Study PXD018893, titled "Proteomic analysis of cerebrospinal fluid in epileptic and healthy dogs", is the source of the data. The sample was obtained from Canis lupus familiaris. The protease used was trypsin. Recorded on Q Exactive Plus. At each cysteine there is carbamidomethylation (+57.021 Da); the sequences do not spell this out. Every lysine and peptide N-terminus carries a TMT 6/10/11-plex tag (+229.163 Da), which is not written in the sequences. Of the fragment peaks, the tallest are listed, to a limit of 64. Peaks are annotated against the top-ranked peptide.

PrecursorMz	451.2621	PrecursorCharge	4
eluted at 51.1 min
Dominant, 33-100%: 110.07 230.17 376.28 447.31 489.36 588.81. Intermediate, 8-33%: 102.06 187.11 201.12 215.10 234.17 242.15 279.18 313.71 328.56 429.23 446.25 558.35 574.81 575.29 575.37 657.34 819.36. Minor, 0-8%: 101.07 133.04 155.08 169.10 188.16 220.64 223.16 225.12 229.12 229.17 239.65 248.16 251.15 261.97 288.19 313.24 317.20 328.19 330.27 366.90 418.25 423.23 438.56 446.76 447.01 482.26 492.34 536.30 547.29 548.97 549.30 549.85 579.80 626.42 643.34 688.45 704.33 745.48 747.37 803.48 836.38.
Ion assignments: immonium E 102.06, immonium H 110.07, int. HL-CO 223.16, tag ion 230.17, int. HL 251.15, y3^2+ 313.71, b1 317.20, y4^3+ 328.56, y5^3+ 366.90, y1 376.28, a2 418.25, b7^3+ 438.56, b2 446.25, precursor-H2O^4+ 446.76, precursor-NH3^4+ 447.01, y2 489.36, y4^2+ 492.34, a3 547.29, y5^2+ 549.85, b3 575.29, b6-H2O^2+ 579.80, b6^2+ 588.81, y3 626.42, b7^2+ 657.34, b4 704.33, b5 819.36
Best match: SEEEDKHLK
Posterior probability: 0.99
Next best: -
Mods: only the fixed ones
Calculated mass: 1801.0190 Da
Error: +0.2 ppm
Intensity explained: 65%
Bonds covered: 8 of 8
Order taken from the database: none